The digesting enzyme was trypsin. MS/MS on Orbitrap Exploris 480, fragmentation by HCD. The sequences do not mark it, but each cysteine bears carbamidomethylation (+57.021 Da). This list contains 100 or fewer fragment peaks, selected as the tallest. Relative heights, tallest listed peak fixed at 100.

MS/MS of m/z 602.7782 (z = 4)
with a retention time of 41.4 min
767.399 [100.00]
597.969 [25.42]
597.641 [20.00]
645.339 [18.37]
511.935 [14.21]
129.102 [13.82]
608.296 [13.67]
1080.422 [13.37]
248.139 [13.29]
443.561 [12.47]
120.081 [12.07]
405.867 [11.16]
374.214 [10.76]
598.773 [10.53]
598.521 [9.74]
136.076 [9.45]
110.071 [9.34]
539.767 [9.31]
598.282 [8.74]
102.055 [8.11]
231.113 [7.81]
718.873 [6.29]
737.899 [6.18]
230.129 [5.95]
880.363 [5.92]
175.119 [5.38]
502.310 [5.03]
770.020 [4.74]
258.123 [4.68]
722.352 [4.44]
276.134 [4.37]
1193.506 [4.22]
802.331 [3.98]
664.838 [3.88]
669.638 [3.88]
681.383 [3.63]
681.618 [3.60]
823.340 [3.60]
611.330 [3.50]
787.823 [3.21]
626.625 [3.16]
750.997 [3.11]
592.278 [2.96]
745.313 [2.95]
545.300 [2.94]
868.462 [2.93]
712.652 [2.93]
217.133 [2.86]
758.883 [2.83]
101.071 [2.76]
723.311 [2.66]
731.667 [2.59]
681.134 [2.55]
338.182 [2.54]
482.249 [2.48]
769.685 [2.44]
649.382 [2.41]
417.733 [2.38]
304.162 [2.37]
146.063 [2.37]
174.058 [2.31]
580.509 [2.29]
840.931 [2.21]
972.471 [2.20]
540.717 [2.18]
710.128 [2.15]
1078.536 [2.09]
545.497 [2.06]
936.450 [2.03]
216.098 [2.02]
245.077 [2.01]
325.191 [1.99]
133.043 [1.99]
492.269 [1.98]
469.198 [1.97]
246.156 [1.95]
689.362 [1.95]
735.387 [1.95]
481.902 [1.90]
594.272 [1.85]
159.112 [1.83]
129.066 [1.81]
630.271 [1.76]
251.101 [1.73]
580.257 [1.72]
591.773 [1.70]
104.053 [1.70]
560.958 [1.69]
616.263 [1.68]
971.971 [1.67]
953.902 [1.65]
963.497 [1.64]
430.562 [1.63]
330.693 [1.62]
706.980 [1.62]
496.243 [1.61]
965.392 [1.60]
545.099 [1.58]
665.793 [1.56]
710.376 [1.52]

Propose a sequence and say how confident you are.
* TNERDEGYDLHDEANFKQAR - 99%

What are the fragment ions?
101.071 Q immonium, 102.055 E immonium, 110.071 H immonium, 120.081 F immonium, 136.076 Y immonium, 175.119 y1, 216.098 b2, 217.133 y5+++, 246.156 y2, 325.191 y5++, 374.214 y3, 405.867 y10+++, 417.733 y7++, 443.561 y11+++, 481.902 y12+++, 482.249 y8++, 502.310 y4, 539.767 y9++, 540.717 b9++, 598.282 y15+++, 598.521 p-NH3++++, 598.773 p-NH3++++ isotope, 608.296 y10++, 616.263 b5, 649.382 y5, 664.838 y11++, 665.793 b11++, 722.352 y12++, 731.667 y18+++, 745.313 b6, 769.685 y19+++, 770.020 y19+++ isotope, 787.823 b13++, 802.331 b7, 823.340 b14++, 880.363 b15++, 953.902 b16++, 963.497 y8, 965.392 b8, 1078.536 y9, 1080.422 b9, 1193.506 b10